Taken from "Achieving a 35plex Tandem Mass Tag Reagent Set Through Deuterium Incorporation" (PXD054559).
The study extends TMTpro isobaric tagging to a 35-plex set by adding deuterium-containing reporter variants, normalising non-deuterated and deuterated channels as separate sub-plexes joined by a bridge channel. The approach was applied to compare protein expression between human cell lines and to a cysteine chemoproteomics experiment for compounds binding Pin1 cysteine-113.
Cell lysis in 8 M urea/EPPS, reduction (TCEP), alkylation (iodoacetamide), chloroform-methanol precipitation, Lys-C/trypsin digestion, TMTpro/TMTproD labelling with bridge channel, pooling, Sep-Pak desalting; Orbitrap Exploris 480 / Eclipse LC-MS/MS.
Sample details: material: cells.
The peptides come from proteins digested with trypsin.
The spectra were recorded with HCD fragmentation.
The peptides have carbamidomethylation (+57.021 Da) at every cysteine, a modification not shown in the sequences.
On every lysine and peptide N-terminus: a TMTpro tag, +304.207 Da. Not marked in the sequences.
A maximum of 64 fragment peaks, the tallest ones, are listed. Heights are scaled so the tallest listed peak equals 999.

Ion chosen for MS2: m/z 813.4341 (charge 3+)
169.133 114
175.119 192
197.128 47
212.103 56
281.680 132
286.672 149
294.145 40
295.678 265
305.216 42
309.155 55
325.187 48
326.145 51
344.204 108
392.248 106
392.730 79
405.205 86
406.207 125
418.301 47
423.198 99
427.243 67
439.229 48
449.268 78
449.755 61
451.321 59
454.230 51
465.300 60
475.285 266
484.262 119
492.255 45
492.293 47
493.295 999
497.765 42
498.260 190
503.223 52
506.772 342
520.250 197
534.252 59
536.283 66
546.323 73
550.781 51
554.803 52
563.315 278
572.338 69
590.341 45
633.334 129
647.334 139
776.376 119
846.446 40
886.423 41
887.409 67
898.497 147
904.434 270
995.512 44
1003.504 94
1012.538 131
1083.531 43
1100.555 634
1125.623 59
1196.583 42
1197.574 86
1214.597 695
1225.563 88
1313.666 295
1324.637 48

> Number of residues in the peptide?
The peptide is 19 residues long.

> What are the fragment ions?
493.295 is b2 | 1214.597 is y10 | 1100.555 is y9 | 1313.666 is y11 | 904.434 is y7 | 475.285 is b2-H2O | 520.250 is internal PPPNN | 175.119 is y1 | 898.497 is b6 | 647.334 is y5 | 1012.538 is b7 | 633.334 is internal PPPNNL | 406.207 is internal PPPN | 776.376 is y6 | 169.133 is internal PV-CO | 392.248 is b1 | 423.198 is internal PPNN | 1003.504 is y8 | 405.205 is y3 | 1197.574 is y10-NH3 | 572.338 is b3-H2O | 887.409 is y7-NH3 | 536.283 is internal PPNNL | 465.300 is a2 | 534.252 is y4 | 1125.623 is b8 | 212.103 is internal PN | 309.155 is internal PPN | 326.145 is internal PNN | 550.781 is y9²⁺ | 454.230 is internal PVQE | 439.229 is internal PNNL | 325.187 is internal PVQ | 197.128 is internal PV | 590.341 is b3 | 995.512 is b7-NH3 | 1083.531 is y9-NH3 | 1196.583 is y10-H2O | 305.216 is cleaved tag | 886.423 is y7-H2O

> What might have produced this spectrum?
STPPPNNLVNPVQELETER
Conf.: very strong